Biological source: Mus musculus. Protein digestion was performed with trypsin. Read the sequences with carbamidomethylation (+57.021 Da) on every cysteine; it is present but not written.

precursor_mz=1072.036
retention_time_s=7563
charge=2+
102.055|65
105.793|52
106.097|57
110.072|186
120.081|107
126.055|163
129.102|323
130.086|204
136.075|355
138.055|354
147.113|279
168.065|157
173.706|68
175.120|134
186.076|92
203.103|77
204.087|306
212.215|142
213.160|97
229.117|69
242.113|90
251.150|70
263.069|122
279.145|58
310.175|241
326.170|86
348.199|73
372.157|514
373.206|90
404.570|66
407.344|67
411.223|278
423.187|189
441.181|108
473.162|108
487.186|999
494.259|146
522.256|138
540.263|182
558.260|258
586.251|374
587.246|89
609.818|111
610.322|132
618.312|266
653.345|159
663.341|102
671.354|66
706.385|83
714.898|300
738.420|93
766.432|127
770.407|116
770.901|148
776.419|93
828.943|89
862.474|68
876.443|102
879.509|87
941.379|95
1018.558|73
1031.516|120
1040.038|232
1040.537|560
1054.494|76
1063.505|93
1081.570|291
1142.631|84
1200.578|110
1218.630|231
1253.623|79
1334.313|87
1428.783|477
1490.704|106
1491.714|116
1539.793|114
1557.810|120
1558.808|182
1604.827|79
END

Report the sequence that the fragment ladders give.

At charge 2+, a precursor m/z of 1072.036 gives a neutral mass of 2142.057 Da.

Reading the y ions from the C-terminus, with water plus a proton (19.018) as the start:
y1 147.113: +128.095 = K
y2 310.175: +163.062 = Y
y3 411.223: +101.048 = T
y4 540.263: +129.040 = E
y5 653.345: +113.082 = L/I
y6 766.432: +113.087 = L/I
y7 879.509: +113.077 = L/I
y9 1081.570: +202.061 = a gap that could be A + M, or D + S
y10 1218.630: +137.060 = H
y12 1428.783: +210.153 = a gap that could be L/I + P
y13 1557.810: +129.027 = E
Between the last y ion and the whole peptide (MH+): 585.25 = an open gap

b ladder, starting at 1.007 for a proton, read from the N-terminus:
b 372.157: +371.150 = an open gap
b 487.186: +115.029 = D
b 586.251: +99.065 = V
b 1490.704: +904.453 = an open gap

Partial sequence: [gap 371.150]DVE[gap 210.153]H[gap 202.061]LLLETYK. Each L may be isoleucine.

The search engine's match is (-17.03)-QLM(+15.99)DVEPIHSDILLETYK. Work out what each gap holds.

Gap 371.150 -> (-17.03)-QLM(+15.99) (371.151)
Gap 210.153 -> PI (210.137)
Gap 202.061 -> SD (202.059)
The whole peptide comes to 2142.055 Da, against 2142.057 measured.

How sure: 0.99
Ion assignments:
- 102.055: imm E
- 110.072: imm H
- 129.102: y1-H2O
- 130.086: y1-NH3
- 136.075: imm Y
- 147.113: y1
- 229.117: internal VE
- 251.150: internal IH
- 263.069: internal M(+15.99)D
- 310.175: y2
- 326.170: internal VEP
- 348.199: internal PIH
- 372.157: b3
- 411.223: y3
- 423.187: b4-CH4SO
- 487.186: b4
- 522.256: y4-H2O
- 540.263: y4
- 558.260: a5
- 586.251: b5
- 609.818: y10²⁺
- 610.322: y10²⁺ 13C
- 653.345: y5
- 663.341: internal PIHSDI
- 766.432: y6
- 770.407: y13-H2O²⁺
- 770.901: y13-NH3²⁺
- 828.943: y14²⁺
- 879.509: y7
- 1063.505: precursor-NH3²⁺
- 1081.570: y9
- 1218.630: y10
- 1428.783: y12
- 1490.704: b13
- 1491.714: b13 13C
- 1539.793: y13-H2O
- 1557.810: y13
- 1558.808: y13 13C